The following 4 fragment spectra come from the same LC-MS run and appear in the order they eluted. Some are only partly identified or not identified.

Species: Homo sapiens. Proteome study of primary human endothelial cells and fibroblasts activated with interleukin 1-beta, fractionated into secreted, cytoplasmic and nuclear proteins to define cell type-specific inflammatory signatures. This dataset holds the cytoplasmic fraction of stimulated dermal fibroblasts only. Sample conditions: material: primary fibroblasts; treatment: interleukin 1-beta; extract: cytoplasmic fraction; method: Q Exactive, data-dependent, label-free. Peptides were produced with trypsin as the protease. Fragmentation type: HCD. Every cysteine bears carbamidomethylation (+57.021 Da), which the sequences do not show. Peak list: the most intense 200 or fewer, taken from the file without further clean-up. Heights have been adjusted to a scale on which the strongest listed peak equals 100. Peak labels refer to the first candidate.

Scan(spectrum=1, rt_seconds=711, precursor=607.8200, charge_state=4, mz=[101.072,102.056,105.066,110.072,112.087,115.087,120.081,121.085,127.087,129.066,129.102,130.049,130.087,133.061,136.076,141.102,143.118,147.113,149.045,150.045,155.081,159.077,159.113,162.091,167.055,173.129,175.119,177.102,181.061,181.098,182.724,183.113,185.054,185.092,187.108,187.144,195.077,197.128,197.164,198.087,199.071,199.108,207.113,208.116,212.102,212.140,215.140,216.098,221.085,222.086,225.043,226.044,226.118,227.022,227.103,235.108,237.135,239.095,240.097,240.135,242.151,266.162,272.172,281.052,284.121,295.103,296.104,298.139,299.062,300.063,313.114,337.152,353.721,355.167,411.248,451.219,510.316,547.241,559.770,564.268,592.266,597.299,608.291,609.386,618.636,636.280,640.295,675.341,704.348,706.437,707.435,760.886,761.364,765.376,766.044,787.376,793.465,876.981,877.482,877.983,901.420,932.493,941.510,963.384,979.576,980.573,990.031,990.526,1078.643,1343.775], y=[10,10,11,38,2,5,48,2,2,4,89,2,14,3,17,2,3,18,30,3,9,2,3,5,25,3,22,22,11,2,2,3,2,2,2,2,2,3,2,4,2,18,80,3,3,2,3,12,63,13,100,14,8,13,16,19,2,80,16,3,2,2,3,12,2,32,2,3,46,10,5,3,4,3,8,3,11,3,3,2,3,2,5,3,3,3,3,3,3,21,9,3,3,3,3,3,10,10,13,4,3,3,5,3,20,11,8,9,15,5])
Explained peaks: Q immonium at 101.072, E immonium at 102.056, H immonium at 110.072, R-NH3 immonium at 112.087, F immonium at 120.081, F immonium M+1 at 121.085, y1 at 175.119, a2 at 207.113, a2 M+1 at 208.116, b2 at 235.108, int(PEA) at 298.139, y6²⁺ at 353.721, y3 at 411.248, y4 at 510.316, b5 at 547.241, y6 at 706.437, y6 M+1 at 707.435, y7 at 793.465, y17²⁺ at 876.981, y17²⁺ M+1 at 877.482, y17²⁺ M+2 at 877.983, b18-H2O²⁺ at 901.420, y18-H2O²⁺ at 932.493, y18²⁺ at 941.510, y9 at 979.576, y9 M+1 at 980.573, y19²⁺ at 990.031, y19²⁺ M+1 at 990.526, y10 at 1078.643, y12 at 1343.775
Proposed sequence: SFSQPEAGGSHHKVSVSPVVHVR - very strong
Bonds covered: 12 of 22
Protein's organism: Homo sapiens

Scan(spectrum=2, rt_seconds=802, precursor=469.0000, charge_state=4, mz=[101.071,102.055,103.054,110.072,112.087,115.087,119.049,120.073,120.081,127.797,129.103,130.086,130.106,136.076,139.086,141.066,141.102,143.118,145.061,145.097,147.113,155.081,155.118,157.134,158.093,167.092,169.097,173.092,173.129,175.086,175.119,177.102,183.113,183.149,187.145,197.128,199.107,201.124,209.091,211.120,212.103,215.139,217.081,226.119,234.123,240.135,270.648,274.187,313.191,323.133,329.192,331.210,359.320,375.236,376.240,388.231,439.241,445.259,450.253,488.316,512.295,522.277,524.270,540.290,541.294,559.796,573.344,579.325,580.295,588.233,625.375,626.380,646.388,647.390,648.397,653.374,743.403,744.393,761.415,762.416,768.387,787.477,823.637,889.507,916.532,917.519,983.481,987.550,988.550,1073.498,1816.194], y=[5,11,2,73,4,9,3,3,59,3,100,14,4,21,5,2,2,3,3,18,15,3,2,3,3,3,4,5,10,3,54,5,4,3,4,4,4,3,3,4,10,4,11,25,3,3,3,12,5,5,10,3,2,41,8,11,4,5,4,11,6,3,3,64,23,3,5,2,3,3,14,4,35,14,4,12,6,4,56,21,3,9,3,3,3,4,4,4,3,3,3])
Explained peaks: R-NH3 immonium at 112.087, a2 at 145.097, b2-H2O at 155.081, y1-NH3 at 158.093, b2 at 173.092, y1 at 175.119, b5²⁺ at 270.648, y2 at 274.187, b3 at 329.192, y3 at 375.236, y3 M+1 at 376.240, int(ARPN) at 439.241, y8²⁺ at 445.259, y4 at 488.316, a5 at 512.295, b5-H2O at 522.277, b5 at 540.290, b5 M+1 at 541.294, a6 at 625.375, a6 M+1 at 626.380, y6 at 646.388, y6 M+1 at 647.390, y6 M+2 at 648.397, b6 at 653.374, y7-H2O at 743.403, y7-NH3 at 744.393, y7 at 761.415, y7 M+1 at 762.416, y8 at 889.507
Proposed sequence: TARPNITDN[Deamidated]KDGTITVR - moderate; or TARPNITDNKDGTITVR selected as M+1 - very weak
Either deamidation, or the instrument picked a heavier isotope.
Protein's organism: Homo sapiens

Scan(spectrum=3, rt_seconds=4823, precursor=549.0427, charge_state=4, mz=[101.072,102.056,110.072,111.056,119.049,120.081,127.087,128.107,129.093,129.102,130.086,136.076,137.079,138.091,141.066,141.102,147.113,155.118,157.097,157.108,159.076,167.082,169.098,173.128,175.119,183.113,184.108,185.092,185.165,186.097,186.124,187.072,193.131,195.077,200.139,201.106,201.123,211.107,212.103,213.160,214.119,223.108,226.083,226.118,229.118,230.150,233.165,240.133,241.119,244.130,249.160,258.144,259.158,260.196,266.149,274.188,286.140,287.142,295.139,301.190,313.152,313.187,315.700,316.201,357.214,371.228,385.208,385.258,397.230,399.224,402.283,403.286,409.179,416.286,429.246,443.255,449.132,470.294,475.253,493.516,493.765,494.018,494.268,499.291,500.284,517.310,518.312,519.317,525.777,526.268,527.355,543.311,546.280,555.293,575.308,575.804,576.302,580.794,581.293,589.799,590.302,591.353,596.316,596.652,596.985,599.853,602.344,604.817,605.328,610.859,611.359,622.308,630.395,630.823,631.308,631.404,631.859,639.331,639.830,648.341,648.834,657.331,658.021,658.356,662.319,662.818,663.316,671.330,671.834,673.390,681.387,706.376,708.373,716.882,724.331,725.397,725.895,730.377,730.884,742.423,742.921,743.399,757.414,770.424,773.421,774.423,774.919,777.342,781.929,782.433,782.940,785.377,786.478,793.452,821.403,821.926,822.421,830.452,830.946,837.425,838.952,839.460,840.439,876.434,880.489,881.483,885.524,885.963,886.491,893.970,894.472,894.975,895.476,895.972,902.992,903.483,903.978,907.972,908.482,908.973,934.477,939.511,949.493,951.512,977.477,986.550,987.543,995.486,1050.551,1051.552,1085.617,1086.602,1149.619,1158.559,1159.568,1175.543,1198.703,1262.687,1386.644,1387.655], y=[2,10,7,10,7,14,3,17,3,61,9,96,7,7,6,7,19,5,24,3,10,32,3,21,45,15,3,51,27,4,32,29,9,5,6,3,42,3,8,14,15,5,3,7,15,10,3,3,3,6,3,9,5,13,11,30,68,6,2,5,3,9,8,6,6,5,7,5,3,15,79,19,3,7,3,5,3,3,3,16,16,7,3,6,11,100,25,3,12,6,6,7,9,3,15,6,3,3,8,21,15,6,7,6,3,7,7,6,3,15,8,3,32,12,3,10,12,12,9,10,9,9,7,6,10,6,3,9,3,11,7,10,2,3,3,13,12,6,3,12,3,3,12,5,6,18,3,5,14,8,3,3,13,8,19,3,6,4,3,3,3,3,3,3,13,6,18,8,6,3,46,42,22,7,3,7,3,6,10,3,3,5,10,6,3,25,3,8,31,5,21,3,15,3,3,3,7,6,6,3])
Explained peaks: Q immonium at 101.072, a1 at 129.102, Y immonium at 136.076, Y immonium M+1 at 137.079, b1 at 157.097, y1-H2O at 157.108, y1 at 175.119, y3-NH3²⁺ at 193.131, a2 at 230.150, b2-H2O at 240.133, b2 at 258.144, y4²⁺ at 259.158, y2 at 274.188, y5²⁺ at 315.700, y5²⁺ M+1 at 316.201, int(LDK) at 357.214, y3-NH3 at 385.258, y6²⁺ at 397.230, y3 at 402.283, y3 M+1 at 403.286, y4-NH3 at 500.284, y4 at 517.310, y4 M+1 at 518.312, y4 M+2 at 519.317, y10-NH3²⁺ at 602.344, y10²⁺ at 610.859, y10²⁺ M+1 at 611.359, y5 at 630.395, y5 M+1 at 631.404, b11²⁺ at 657.331, y12-NH3²⁺ at 716.882, y12²⁺ at 725.397, y12²⁺ M+1 at 725.895, y13-NH3²⁺ at 773.421, y13²⁺ at 781.929, y13²⁺ M+1 at 782.433, y13²⁺ M+2 at 782.940, y6 at 793.452, y14-NH3²⁺ at 830.452, y14-NH3²⁺ M+1 at 830.946, y14²⁺ at 838.952, y14²⁺ M+1 at 839.460, y7 at 880.489, y15-NH3²⁺ at 894.472, y15-NH3²⁺ M+1 at 894.975, y15-NH3²⁺ M+2 at 895.476, y15-NH3²⁺ M+3 at 895.972, y15²⁺ at 902.992
Proposed sequence: [Carbamyl]-LTMQNLNDRLASYLDKVR - moderate; or [Carbamyl]-ITMQNLNDRLASYLDKVR - very weak
I/L variants: identical fragment masses.

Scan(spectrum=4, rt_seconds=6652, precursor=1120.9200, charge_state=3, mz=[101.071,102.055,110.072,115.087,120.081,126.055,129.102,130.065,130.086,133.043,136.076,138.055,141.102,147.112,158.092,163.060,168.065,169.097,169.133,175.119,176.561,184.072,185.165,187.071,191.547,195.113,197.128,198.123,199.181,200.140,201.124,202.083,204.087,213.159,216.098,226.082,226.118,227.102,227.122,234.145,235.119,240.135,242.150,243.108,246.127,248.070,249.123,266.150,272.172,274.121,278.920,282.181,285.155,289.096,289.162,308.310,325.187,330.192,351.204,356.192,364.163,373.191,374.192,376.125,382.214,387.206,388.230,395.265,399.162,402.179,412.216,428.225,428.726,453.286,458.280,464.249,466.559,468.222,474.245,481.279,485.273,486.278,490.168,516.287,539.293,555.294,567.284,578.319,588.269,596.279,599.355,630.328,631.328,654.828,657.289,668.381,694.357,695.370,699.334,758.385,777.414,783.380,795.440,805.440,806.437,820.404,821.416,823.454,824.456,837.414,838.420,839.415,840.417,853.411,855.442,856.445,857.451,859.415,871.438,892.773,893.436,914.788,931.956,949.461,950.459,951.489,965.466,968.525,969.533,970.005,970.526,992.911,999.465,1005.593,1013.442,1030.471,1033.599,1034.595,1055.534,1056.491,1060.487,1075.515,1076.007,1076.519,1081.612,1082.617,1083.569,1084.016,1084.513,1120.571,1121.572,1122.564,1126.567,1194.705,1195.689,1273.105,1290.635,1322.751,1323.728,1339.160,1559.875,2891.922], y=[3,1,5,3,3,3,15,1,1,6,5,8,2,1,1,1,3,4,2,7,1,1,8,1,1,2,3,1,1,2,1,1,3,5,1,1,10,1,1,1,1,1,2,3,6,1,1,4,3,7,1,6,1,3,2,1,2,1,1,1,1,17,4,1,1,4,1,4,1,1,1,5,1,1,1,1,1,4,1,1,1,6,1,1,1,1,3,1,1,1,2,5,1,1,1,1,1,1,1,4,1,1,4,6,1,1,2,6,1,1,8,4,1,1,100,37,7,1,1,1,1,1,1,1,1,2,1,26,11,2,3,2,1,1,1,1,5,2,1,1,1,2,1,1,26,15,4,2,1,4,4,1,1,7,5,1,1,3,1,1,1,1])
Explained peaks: Q immonium at 101.071, H immonium at 110.072, C(cam) immonium at 133.043, y1-NH3 at 158.092, y1 at 175.119, int(NS-H2O) at 184.072, a2 at 185.165, int(DA) at 187.071, int(PQ-CO) at 198.123, int(LS) at 201.124, int(NS) at 202.083, b2 at 213.159, int(NT) at 216.098, int(PQ) at 226.118, int(PQ) M+1 at 227.122, int(HP) at 235.119, int(QI) at 242.150, int(QN) at 243.108, int(IC-CO) at 246.127, int(SC) at 248.070, int(IC) at 274.121, int(CQ) at 289.096, y2 at 289.162, b3 at 373.191, b3 M+1 at 374.192, int(SCQ) at 376.125, int(ICI) at 387.206, y3 at 388.230, int(CQI) at 402.179, y7²⁺ at 428.225, y7²⁺ M+1 at 428.726, a4 at 458.280, int(PQNQ) at 468.222, b4 at 486.278, int(NSCQ) at 490.168, y4 at 516.287, int(PQNQV) at 567.284, b5 at 599.355, y5 at 630.328, y5 M+1 at 631.328, b6-H2O at 668.381, y6 at 758.385, b7-H2O at 805.440, b7-H2O M+1 at 806.437, b7 at 823.454, b7 M+1 at 824.456, y7-NH3 at 838.420, y7 at 855.442, y7 M+1 at 856.445, y7 M+2 at 857.451, y8-NH3 at 951.489, y8 at 968.525, y8 M+1 at 969.533, a9 at 1005.593, b9 at 1033.599, b9 M+1 at 1034.595, y9 at 1081.612, y9 M+1 at 1082.617, y10 at 1194.705, y11 at 1322.751
Proposed sequence: VICILSHPIKNTNDANSCQIIIPQNQVNR selected as M+1 - weak; or VICILSHPIKNTN[Deamidated]DANSCQIIIPQNQVNR - very weak; or VICILSHPIKN[Deamidated]TNDANSCQIIIPQNQVNR - very weak; or VICILSHPIKNTNDAN[Deamidated]SCQIIIPQNQVNR - very weak
Protein's organism: Homo sapiens